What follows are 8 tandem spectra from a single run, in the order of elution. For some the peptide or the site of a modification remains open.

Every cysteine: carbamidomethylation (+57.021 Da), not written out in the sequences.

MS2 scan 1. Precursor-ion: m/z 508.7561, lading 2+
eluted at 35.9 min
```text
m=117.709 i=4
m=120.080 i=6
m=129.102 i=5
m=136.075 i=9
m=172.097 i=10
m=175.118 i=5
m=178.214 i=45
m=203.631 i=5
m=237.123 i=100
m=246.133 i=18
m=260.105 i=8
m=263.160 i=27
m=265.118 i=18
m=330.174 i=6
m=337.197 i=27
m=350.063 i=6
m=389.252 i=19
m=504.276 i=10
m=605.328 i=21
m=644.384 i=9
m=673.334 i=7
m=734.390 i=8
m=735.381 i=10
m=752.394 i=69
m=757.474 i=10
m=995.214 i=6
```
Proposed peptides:
  TYFTDK[GG]K - strong, 95%
Error: +0.2 ppm
Fragment matches: 389.25 (y(2)), 504.28 (y(3)), 605.33 (y(4)), 752.39 (y(5)), 265.12 (b(2)), 129.10 (y(1)-H2O), 734.39 (y(5)-H2O), 237.12 (a(2)), 120.08 (immonium F), 136.08 (immonium Y)

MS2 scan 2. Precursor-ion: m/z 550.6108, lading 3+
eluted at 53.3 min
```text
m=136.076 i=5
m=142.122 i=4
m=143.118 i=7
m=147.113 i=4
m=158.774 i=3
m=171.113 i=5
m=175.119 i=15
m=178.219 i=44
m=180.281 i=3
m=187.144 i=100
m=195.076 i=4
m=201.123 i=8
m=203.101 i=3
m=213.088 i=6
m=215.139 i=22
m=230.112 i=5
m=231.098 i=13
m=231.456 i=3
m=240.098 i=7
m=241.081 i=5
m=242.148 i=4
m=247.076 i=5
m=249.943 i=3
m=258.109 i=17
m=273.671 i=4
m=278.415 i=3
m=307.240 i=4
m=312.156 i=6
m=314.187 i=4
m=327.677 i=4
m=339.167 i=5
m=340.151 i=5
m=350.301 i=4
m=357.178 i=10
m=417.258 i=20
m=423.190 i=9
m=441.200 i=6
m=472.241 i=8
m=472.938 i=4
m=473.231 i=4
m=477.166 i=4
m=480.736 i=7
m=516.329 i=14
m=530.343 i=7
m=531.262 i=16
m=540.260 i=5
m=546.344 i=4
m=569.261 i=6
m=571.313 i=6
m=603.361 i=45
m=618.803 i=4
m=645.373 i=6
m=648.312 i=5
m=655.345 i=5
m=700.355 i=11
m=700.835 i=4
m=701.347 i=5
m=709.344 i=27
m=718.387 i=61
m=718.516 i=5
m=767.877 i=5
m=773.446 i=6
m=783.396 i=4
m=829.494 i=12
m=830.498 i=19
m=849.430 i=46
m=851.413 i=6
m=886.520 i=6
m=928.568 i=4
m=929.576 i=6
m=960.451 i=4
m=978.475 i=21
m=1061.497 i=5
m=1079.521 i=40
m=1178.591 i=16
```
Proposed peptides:
  TLQEVTEMDSVK[GG]R - very strong, 99%
Error: +0.9 ppm
Fragment matches: 175.12 (y(1)), 417.26 (y(2)), 516.33 (y(3)), 603.36 (y(4)), 718.39 (y(5)), 849.43 (y(6)), 978.48 (y(7)), 1079.52 (y(8)), 540.26 (y(8)++), 1178.59 (y(9)), 215.14 (b(2)), 472.24 (b(4)), 571.31 (b(5)), 960.45 (y(7)-H2O), 480.74 (y(7)-H2O++), 1061.50 (y(8)-H2O), 531.26 (y(8)-H2O++), 709.34 (y(11)-H2O++), 783.40 (b(7)-H2O), 187.14 (a(2)), 201.12 (int. VT), 213.09 (int. TE-H2O), 231.10 (int. TE), 240.10 (int. QE-H2O), 247.08 (int. MD), 258.11 (int. QE), 339.17 (int. QEV-H2O), 357.18 (int. QEV), 477.17 (int. TEMD)

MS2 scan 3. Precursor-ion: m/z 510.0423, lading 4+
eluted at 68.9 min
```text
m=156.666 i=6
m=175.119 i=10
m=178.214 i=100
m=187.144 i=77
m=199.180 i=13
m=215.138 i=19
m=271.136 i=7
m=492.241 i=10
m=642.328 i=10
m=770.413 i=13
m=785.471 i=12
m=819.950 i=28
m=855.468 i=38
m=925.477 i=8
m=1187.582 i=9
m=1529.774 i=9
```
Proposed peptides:
  TLLAVTRPFISSK[GG]FSQK - moderate, 80%
  TLLAVTRPFISSKFSQK[GG] - very weak, 5%
Positional isomers that this scan does not fully resolve.
Fragment matches (top candidate): 925.48 (y(7)), 770.41 (y(12)++), 819.95 (y(13)++), 855.47 (y(14)++), 215.14 (b(2)), 492.24 (y(4)-NH3), 187.14 (a(2))

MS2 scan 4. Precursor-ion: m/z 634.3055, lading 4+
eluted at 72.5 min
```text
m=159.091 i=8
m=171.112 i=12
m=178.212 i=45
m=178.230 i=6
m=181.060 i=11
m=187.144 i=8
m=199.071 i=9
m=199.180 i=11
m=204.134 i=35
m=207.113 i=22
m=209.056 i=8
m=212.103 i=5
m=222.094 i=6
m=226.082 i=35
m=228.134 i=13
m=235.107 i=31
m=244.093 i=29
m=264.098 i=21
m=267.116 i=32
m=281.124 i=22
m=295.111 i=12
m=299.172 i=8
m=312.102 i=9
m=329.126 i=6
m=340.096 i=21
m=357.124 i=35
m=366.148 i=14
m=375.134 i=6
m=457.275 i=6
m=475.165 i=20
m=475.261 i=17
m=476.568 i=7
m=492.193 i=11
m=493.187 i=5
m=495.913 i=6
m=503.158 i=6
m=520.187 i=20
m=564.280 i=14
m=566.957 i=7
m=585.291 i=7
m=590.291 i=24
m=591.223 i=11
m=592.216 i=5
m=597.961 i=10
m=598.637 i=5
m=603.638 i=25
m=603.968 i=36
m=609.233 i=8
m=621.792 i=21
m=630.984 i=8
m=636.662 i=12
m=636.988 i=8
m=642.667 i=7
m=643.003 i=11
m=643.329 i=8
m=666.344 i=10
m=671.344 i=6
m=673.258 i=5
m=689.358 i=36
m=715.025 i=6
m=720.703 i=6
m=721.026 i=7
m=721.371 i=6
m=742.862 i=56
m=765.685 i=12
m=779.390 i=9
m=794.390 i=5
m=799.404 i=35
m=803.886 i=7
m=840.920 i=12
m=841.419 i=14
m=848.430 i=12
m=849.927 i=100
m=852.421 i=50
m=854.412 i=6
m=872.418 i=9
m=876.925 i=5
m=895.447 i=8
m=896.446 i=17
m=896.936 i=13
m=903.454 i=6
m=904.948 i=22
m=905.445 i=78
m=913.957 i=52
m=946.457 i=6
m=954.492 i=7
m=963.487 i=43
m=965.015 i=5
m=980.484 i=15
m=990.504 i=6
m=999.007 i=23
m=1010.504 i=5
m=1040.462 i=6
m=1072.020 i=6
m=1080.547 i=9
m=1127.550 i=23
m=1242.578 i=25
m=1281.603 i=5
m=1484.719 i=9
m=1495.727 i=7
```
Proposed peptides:
  ENMYAVQTLK[GG]DFQYVDRDGK - very strong, 99%
Error: +0.9 ppm
Fragment matches: 204.13 (y(2)), 475.26 (y(4)), 159.09 (y(4)+++), 590.29 (y(5)), 689.36 (y(6)), 852.42 (y(7)), 980.48 (y(8)), 1127.55 (y(9)), 564.28 (y(9)++), 1242.58 (y(10)), 621.79 (y(10)++), 1484.72 (y(11)), 742.86 (y(11)++), 799.40 (y(12)++), 849.93 (y(13)++), 566.96 (y(13)+++), 913.96 (y(14)++), 963.49 (y(15)++), 642.67 (y(15)+++), 999.01 (y(16)++), 666.34 (y(16)+++), 1080.55 (y(17)++), 720.70 (y(17)+++), 244.09 (b(2)), 375.13 (b(3)), 609.23 (b(5)), 671.34 (y(6)-H2O), 840.92 (y(13)-H2O++), 841.42 (y(13)-NH3++), 904.95 (y(14)-H2O++), 905.45 (y(14)-NH3++), 954.49 (y(15)-H2O++), 990.50 (y(16)-NH3++), 1072.02 (y(17)-NH3++), 226.08 (b(2)-H2O), 357.12 (b(3)-H2O), 520.19 (b(4)-H2O), 591.22 (b(5)-H2O), 592.22 (b(5)-NH3), 171.11 (int. AV), 207.11 (int. YA-CO), 228.13 (int. VQ), 235.11 (int. YA), 267.12 (int. MY-CO), 295.11 (int. MY), 299.17 (int. AVQ), 366.15 (int. MYA), 457.28 (int. TLK[GG]), 643.00 (y(15)+++ isotope)

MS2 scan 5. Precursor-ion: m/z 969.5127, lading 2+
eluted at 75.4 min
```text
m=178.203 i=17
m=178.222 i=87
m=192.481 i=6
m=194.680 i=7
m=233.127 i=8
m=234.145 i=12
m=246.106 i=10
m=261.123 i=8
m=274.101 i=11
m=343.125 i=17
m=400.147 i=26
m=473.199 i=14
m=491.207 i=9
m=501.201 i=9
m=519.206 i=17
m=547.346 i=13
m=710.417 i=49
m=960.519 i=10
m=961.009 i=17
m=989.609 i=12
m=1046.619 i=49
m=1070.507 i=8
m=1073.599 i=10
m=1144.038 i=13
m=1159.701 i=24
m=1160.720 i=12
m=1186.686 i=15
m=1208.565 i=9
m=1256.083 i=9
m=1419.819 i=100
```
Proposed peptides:
  [Acetyl]-SGSSGTPYLGSK[GG]ISLISK - strong, 90%
Error: +0.1 ppm
Fragment matches: 234.15 (y(2)), 547.35 (y(5)), 989.61 (y(8)), 1046.62 (y(9)), 1159.70 (y(10)), 1419.82 (y(12)), 710.42 (y(12)++), 274.10 (b(3)), 519.21 (b(6)), 343.13 (b(4)-H2O), 400.15 (b(5)-H2O), 501.20 (b(6)-H2O), 246.11 (a(3)), 491.21 (a(6)), 960.52 (p-H2O++), 961.01 (p-NH3++), 233.13 (int. PY-CO), 261.12 (int. PY)

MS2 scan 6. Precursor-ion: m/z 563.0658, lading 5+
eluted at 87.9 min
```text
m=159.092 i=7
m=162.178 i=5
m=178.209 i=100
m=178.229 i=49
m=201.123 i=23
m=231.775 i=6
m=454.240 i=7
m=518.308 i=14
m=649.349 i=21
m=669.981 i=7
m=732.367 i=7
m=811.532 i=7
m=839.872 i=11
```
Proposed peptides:
  DIDFLKEEEHDCFLEEIMTK[GG]R - weak, 60%
  something else - weak, 40%
Fragment matches: 518.31 (y(3)), 649.35 (y(4)), 839.87 (b(13)++), 201.12 (a(2))

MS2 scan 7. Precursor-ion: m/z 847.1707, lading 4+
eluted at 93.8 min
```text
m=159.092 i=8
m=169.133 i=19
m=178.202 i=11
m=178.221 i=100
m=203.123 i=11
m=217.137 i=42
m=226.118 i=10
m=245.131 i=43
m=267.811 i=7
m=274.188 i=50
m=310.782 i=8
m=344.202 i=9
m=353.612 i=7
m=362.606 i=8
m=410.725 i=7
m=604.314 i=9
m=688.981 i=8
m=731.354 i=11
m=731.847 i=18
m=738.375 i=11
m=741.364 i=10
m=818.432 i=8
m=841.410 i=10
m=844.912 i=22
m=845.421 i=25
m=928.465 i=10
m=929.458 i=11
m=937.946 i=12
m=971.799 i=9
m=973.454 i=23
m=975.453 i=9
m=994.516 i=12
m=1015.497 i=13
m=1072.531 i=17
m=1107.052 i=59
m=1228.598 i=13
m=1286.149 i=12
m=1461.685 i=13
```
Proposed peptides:
  IMVMENVNK[GG]PQLWNIFNQVTMHSQDVR - strong, 90%
Error: +0.2 ppm
Fragment matches: 274.19 (y(2)), 604.31 (y(5)), 741.36 (y(6)), 973.45 (y(8)), 1072.53 (y(9)), 1461.69 (y(12)), 731.35 (y(12)++), 844.91 (y(14)++), 937.95 (y(15)++), 1107.05 (y(18)++), 738.38 (y(18)+++), 245.13 (b(2)), 344.20 (b(3)), 217.14 (a(2)), 226.12 (int. PQ), 159.09 (immonium W), 845.42 (y(14)++ isotope)

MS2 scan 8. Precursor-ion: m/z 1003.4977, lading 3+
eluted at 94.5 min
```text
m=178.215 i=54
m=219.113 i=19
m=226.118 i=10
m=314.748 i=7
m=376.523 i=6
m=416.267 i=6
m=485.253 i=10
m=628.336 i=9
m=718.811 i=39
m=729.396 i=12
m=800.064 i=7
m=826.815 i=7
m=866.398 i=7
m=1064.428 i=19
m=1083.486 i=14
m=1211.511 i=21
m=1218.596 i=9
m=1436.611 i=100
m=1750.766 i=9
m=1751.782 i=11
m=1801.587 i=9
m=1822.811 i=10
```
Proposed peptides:
  FALGSVVAVTK[GG]ASGGLPQFGDEYDFYR - weak, 60%
  something else - weak, 40%
Fragment matches: 485.25 (y(3)), 1064.43 (y(8)), 1211.51 (y(9)), 1436.61 (y(11)), 718.81 (y(11)++), 1750.77 (y(15)), 219.11 (b(2)), 226.12 (int. PQ), 1751.78 (y(15) isotope)

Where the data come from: Organism of origin: Homo sapiens. The sample: strain: HEK293T; material: cells; genotype: mysterin RING finger mutant (H4014N) overexpression; extract: K-ε-GG ubiquitin remnant peptide enrichment. Protein digestion was performed with trypsin. Instrument used: Orbitrap Fusion Lumos. Fragmentation used: HCD.